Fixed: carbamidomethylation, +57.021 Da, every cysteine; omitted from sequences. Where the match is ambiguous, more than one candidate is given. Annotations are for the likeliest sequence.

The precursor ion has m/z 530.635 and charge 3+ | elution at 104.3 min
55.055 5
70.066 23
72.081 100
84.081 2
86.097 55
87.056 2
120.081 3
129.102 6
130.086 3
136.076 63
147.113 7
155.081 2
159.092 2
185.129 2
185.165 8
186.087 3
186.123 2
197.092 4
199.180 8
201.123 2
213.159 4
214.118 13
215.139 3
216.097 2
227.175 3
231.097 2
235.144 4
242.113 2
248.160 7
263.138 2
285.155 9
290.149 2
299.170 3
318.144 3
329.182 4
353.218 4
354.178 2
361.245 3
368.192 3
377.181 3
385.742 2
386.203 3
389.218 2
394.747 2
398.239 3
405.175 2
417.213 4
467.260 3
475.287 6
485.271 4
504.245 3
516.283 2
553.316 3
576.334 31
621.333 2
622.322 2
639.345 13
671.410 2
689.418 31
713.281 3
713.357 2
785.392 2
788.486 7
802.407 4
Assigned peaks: 72.081: immonium V; 136.076: immonium Y; 86.097: immonium L/I; 576.334: y5; 689.418: y6; 70.066: immonium P; 639.345: b7; 214.118: b2; 285.155: b3; 185.165: VL-CO internal; 147.113: y1; 788.486: y7; 248.160: y2; 475.287: y4; 129.102: y1-H2O; 802.407: b8; 417.213: PGYV internal; 485.271: b5; 197.092: b2-NH3; 213.159: VL internal; 329.182: LTN internal; 235.144: YV-CO internal; 299.170: NAL internal; 318.144: PGY internal; 467.260: b5-H2O; 398.239: b4; 553.316: y10++; 130.086: y1-NH3; 386.203: NALS internal; 186.087: NA internal; 215.139: LT internal; 361.245: y3; 87.056: immonium N; 155.081: PG internal; 405.175: SPGY internal; 622.322: b7-NH3; 671.410: y6-H2O; 201.123: LS internal; 385.742: y7-H2O++; 185.129: AL internal; 263.138: YV internal; 186.123: a2; 621.333: b7-H2O; 216.097: TN internal; 394.747: y7++; 242.113: SPG internal; 84.081: immonium K-NH3
Potential peptides: {"VNALSPGYVLTNLTK": "secure"}
Mods: none | Formula: C72H120N18O22 | Calculated monoisotopic mass: 1588.8825 Da | Explained intensity: 90% | Bonds covered: 12 of 14 | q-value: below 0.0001 | Organism: Cryptococcus neoformans | Measured neutral mass: 1588.883 Da

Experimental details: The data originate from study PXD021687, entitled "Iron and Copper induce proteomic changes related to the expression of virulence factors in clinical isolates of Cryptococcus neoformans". The sample originates from Cryptococcus neoformans VNI. Sample details: strain: clinical isolate 2807 (VNI); material: cytoplasmic protein extract of yeast cells; medium: minimal medium. The sample was digested using trypsin. Instrument used: Q Exactive HF.